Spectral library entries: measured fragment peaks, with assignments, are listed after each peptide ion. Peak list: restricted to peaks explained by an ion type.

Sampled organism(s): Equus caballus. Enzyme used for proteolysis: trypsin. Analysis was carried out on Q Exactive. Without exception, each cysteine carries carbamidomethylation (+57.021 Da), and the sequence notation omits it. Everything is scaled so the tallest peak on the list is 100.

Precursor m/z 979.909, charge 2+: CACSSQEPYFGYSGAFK
120.081	39	F immonium
129.102	40	y1-H2O+
133.043	100	a1+
136.076	29	Y immonium
147.113	24	y1+
204.080	87	a2+
216.098	21	int SQ
232.076	99	b2+
261.123	13	int PY
294.182	25	y2+
392.106	90	b3+
422.240	28	y4+
509.272	54	y5+
729.359	52	y7+
876.424	27	y8+
1136.545	83	y10+
1265.585	18	y11+
Match confidence: high, 99%

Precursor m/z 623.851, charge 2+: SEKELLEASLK
102.056	8	E immonium
129.103	100	y1-H2O+
130.087	17	y1-NH3+
147.113	26	y1+
189.087	19	a2+
217.082	7	b2+
260.197	7	y2+
314.172	7	int LEA
347.230	11	y3+
356.218	10	int ELL
418.267	12	y4+
456.210	5	b4-H2O+
474.221	10	b4+
515.813	4	y9++
547.310	8	y5+
587.304	3	b5+
660.392	8	y6+
773.478	14	y7+
884.512	4	y8-H2O+
902.522	16	y8+
1030.617	5	y9+
Match confidence: high, 99%